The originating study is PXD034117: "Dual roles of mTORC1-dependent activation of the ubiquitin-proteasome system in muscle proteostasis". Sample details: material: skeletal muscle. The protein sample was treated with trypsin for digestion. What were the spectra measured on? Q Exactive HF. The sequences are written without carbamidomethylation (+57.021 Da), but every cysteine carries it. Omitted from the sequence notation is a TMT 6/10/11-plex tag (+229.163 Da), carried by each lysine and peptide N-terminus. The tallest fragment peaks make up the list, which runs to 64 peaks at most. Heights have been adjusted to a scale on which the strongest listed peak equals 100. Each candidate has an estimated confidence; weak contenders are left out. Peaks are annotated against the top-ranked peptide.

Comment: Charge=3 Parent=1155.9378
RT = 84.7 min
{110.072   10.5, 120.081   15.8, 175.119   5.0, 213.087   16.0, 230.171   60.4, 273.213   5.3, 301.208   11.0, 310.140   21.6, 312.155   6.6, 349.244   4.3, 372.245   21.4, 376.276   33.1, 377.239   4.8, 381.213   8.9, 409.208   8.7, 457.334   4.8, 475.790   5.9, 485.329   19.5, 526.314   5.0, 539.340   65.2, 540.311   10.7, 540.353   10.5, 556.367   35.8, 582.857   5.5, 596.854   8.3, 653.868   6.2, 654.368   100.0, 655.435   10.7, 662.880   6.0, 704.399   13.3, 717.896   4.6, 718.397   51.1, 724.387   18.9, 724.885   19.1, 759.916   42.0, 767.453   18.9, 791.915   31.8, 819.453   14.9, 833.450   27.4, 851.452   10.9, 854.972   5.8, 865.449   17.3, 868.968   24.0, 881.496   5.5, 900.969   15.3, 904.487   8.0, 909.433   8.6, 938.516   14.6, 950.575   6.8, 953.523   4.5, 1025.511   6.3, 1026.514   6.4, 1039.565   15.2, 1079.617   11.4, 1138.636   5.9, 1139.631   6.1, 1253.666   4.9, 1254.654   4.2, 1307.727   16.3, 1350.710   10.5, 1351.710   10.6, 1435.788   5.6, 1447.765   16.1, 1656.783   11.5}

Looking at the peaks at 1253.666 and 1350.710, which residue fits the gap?
Difference 97.044, in line with proline (P) (residue mass 97.053).

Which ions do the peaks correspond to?
mz,ion
376.276,y1
539.340,y2
654.368,y3
767.453,y4
881.496,y5
938.516,y6
1039.565,y7
1138.636,y8
1253.666,y9
1350.710,y10
1447.765,y11
724.387,y11++
377.239,b1
950.575,b4
475.790,b4++
1079.617,b5
540.311,b5++
596.854,b6++
1307.727,b7
1435.788,b8
718.397,b8++
791.915,b9++
865.449,b10++
900.969,b11++
349.244,a1
213.087,internal-PD
310.140,internal-PPD
312.155,internal-PDV
409.208,internal-PPDV
120.081,immonium F
230.171,cleaved tag
724.885,y11++ isotope
1139.631,y8 isotope
1351.710,y10 isotope

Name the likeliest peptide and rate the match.
FSKEEIDQM[+15.9949]FAAFPPDVTGNLDYK, probability 0.99

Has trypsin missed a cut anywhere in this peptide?
1, after K3.

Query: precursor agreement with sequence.
We calculate m/z 1155.9334, so the error is +3.8 ppm.